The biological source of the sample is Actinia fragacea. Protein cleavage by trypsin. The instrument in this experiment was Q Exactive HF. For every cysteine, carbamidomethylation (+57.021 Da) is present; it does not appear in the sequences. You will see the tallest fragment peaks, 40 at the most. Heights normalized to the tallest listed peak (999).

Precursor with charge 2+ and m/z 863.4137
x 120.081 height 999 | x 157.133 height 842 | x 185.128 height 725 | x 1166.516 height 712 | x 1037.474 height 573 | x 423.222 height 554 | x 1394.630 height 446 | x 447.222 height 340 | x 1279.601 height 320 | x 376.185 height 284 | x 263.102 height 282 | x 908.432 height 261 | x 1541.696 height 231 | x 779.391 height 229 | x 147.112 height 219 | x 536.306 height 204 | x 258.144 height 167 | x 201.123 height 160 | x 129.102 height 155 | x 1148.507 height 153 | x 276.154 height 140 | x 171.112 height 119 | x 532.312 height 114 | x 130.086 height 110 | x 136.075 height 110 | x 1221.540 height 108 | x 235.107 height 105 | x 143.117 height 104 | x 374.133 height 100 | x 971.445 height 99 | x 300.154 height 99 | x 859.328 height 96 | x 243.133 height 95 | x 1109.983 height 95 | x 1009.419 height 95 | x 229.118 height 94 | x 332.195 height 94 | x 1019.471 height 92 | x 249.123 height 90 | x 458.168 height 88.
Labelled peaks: y1 +K at 147.11; y2 +E at 276.15; y3 +F at 423.22; y4 +I at 536.31; y6 +NE at 779.39; y7 +E at 908.43; y8 +E at 1037.47; y9 +E at 1166.52; y10 +L at 1279.60; y11 +D at 1394.63; y12 +F at 1541.70; b2 +AL at 185.13; b3 +F at 332.20; b4 +D at 447.22; y1-18 at 129.10; y1-17 at 130.09; y2-18 at 258.14; y8-18 at 1019.47; y9-18 at 1148.51; a2 at 157.13; int DL-28 at 201.12; int DL at 229.12; int FD-28 at 235.11; int LE at 243.13; int FD at 263.10; int LFD at 376.19; immonium F at 120.08
Putative peptide: ALFDLEEENEIFEK, probability 99%
PTMs: none; Molecular formula: C78H116N16O28; Intensity explained: 87%; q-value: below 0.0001; From protein: Cytosolic 5'-nucleotidase 1A-like isoform X1 (LOC116304153, A0A6P8IS18); Residues: 126-139